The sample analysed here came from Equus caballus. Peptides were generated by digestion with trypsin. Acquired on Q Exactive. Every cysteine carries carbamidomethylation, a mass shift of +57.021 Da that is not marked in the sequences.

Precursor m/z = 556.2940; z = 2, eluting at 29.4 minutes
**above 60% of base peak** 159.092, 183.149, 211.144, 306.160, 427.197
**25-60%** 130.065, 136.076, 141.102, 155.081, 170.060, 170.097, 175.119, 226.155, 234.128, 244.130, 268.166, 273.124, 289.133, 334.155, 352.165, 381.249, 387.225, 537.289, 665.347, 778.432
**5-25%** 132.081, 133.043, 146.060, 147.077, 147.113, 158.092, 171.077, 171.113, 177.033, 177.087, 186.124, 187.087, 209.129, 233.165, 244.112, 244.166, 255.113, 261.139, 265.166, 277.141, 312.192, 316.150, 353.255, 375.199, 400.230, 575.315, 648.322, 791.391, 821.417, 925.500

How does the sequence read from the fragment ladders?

For the precursor at m/z 556.2940 in charge state 2+, the neutral mass is 1110.573 Da.

y-ion ladder, read starting at the C-terminus, from H2O plus a proton (19.018):
y1 147.077: +128.059 = Q
y2 244.130: +97.053 = P
y3 400.230: +156.100 = R
y4 537.289: +137.059 = H
y5 665.347: +128.058 = Q
y6 778.432: +113.085 = L/I
y7 925.500: +147.068 = F
Taking the last y ion from MH+ leaves 186.08 = W

Answer: the peptide is WFLQHRPQ, with calculated mass 1110.572 Da. Note that the steps do not separate L from I.

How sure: 0.99
Annotated peaks: 147.077 (y1) | 244.130 (y2) | 400.230 (y3) | 537.289 (y4) | 665.347 (y5) | 778.432 (y6) | 925.500 (y7) | 334.155 (b2) | 648.322 (y5-NH3) | 306.160 (a2) | 159.092 (immonium W)